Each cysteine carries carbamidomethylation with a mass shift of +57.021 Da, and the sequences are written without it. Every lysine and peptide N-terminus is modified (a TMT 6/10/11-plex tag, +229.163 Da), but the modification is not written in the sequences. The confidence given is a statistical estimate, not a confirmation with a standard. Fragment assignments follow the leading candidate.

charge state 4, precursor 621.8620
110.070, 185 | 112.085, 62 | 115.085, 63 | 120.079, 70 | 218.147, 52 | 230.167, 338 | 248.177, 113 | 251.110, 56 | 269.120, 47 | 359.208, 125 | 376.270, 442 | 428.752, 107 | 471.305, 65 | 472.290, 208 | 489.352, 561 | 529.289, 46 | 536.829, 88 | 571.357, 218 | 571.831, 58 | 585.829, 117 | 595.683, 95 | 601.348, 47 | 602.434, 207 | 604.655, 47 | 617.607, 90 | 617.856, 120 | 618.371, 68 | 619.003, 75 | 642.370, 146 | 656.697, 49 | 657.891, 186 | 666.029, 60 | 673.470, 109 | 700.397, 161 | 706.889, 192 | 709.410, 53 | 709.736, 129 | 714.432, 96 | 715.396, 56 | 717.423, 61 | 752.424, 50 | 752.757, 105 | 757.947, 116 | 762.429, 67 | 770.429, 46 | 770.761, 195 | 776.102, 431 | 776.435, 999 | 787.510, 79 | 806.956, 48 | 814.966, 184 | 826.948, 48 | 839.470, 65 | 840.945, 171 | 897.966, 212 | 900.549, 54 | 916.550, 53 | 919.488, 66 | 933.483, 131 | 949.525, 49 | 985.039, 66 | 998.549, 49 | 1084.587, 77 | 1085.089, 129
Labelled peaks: 112.085: R-NH3 immonium, 230.167: cleaved tag, 359.208: b(1), 376.270: y(1), 428.752: b(5)^2, 472.290: b(2), 489.352: y(2), 529.289: b(7)^2, 536.829: y(7)^2, 571.357: b(3), 585.829: b(8)^2, 595.683: y(13)^3, 601.348: y(8)^2, 602.434: y(3), 604.655: b(13)^3, 617.607: parent-NH3^4, 617.856: parent-NH3^4 iso1, 642.370: b(9)^2, 657.891: y(9)^2, 666.029: b(15)^3, 673.470: y(4), 700.397: b(4), 706.889: b(10)^2, 709.410: y(16)^3, 714.432: y(10)^2, 757.947: y(11)^2, 787.510: y(5), 814.966: y(12)^2, 839.470: b(5)-NH3, 840.945: b(12)-NH3^2, 897.966: b(13)-NH3^2, 916.550: y(6), 933.483: b(14)-NH3^2
First choice: ELVERNSLLERENALLK, probability 99%
Modified residues: only the fixed ones; Elemental formula: C103[13C]8H192N28[15N]2O33; Monoisotopic mass: 2483.4477 Da; Mass error: -11.6 ppm; Matched intensity: 58%; Backbone bonds with an ion: 16 of 16; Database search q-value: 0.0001; Neutral mass: 2483.419 Da

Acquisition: The sample comes from Mus musculus. Conditions of this sample: run type: fraction series; material: striatum; mixed conditions: vehicle + L-dopa and sitagliptin + L-dopa; fraction: fraction 01. Digestion enzyme: trypsin. Fragment spectra were generated by HCD and measured on Orbitrap Exploris 240.